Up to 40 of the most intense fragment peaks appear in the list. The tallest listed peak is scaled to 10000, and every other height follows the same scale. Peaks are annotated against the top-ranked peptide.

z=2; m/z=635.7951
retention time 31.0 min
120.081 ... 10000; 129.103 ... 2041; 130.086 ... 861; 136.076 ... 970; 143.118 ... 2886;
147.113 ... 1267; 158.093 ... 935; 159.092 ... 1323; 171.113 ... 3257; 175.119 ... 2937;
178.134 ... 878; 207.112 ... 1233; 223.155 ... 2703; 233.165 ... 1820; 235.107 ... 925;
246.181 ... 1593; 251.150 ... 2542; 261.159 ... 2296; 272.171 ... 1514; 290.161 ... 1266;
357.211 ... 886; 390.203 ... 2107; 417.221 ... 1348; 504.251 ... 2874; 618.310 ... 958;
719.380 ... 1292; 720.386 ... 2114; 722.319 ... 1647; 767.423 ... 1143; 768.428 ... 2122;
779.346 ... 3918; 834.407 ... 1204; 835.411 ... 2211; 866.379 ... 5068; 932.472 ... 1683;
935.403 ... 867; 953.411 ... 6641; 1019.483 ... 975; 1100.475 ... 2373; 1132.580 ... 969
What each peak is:
175.12,y1 +R
417.22,y5
504.25,y6 +S
722.32,y8 +SM
779.35,y9 +G
866.38,y10 +S
953.41,y11 +S
1100.48,y12 +F
171.11,b2 +VA
158.09,y1-NH3
935.40,y11-H2O
143.12,a2
207.11,internal FS-CO
235.11,internal FS
120.08,imm F
Putative IDs: {"VAFSSGSMSGGAGR": "confident, 99%"}
Elemental formula: C51H83N17O19S
Theoretical neutral mass: 1269.5772 Da
Precursor error: -1.2 ppm
Protein: Keratin, type II cytoskeletal 4 (Krt4, P07744)
Protein positions: 28-41
Observed mass: 1269.576 Da

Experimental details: Material from Mus musculus was analysed. Experimental condition: material: prostate; treatment: untreated; time: 8 weeks. Protease for the digest: trypsin. Tandem mass spectra were obtained on Q Exactive by means of HCD fragmentation.